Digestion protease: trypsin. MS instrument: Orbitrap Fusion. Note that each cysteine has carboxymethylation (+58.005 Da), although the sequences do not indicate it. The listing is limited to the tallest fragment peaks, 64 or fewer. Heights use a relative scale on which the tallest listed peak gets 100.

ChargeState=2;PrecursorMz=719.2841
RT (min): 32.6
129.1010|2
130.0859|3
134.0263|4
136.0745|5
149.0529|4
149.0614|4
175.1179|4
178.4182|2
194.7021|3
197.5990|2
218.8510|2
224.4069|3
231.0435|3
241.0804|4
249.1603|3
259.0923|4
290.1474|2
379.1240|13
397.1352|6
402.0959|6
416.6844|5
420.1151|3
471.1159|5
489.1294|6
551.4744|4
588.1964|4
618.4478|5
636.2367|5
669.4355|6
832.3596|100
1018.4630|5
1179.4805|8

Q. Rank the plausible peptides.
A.
1. EECSVPVCGQDR 0.99

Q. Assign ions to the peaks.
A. 175.1179 y1; 290.1474 y2; 636.2367 y5; 832.3596 y7; 416.6844 y7 2+; 1018.4630 y9; 1179.4805 y10; 259.0923 b2; 420.1151 b3; 241.0804 b2-H2O; 402.0959 b3-H2O; 489.1294 b4-H2O; 588.1964 b5-H2O

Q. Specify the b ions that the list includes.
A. b2 and b3.

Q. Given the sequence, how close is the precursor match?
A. The error is -0.8 ppm relative to the theoretical m/z of 719.2847.